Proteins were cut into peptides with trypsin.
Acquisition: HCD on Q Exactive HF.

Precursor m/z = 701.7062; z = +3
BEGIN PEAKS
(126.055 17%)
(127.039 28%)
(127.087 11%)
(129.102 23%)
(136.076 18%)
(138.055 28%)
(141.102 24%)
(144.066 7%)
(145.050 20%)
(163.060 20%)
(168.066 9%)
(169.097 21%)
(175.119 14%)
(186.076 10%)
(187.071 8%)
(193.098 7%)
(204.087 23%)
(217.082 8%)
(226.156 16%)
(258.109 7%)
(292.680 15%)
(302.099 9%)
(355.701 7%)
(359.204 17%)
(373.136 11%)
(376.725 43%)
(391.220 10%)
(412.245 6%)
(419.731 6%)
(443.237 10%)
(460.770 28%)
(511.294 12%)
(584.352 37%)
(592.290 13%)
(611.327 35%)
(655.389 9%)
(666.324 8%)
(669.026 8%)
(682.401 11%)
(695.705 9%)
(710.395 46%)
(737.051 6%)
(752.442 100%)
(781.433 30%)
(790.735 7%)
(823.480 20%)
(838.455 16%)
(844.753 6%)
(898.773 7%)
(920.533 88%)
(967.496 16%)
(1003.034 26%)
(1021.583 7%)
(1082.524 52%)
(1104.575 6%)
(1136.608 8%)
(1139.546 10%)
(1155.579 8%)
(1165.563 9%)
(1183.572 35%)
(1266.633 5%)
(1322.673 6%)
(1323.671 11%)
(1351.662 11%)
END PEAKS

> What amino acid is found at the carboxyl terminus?
The residue is arginine (R).

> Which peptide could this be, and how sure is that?
#1 RANTPAVAGEDTPAPAPKPSR, 0.99

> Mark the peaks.
y1 at 175.12, y3 at 359.20, y5 at 584.35, y5(2+) at 292.68, y6 at 655.39, y7 at 752.44, y7(2+) at 376.73, y8 at 823.48, y8(2+) at 412.25, y9 at 920.53, y9(2+) at 460.77, y10 at 1021.58, y10(2+) at 511.29, y11 at 1136.61, y13 at 1322.67, b4 at 443.24, b6 at 611.33, b7 at 710.40, b7(2+) at 355.70, b8 at 781.43, b8(2+) at 391.22, b9 at 838.46, b9(2+) at 419.73, b10 at 967.50, b11 at 1082.52, b12 at 1183.57, b12(2+) at 592.29, b14 at 1351.66, b12-H2O at 1165.56, a7 at 682.40, a12 at 1155.58, a14 at 1323.67, precursor-H2O(3+) at 695.71, int(PA-CO) at 141.10, int(PA) at 169.10, int(GE) at 187.07, int(DT) at 217.08, int(PK) at 226.16, int(AGE) at 258.11, int(GED) at 302.10, int(AGED) at 373.14

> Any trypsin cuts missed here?
Missed sites: 1, after R1.

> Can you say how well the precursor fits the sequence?
With a calculated m/z of 701.7029, the error comes to +4.7 ppm.

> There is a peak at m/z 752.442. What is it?
The peak at m/z 752.442 comes from y7, that is, the last 7 residues (PAPKPSR), charge 1+.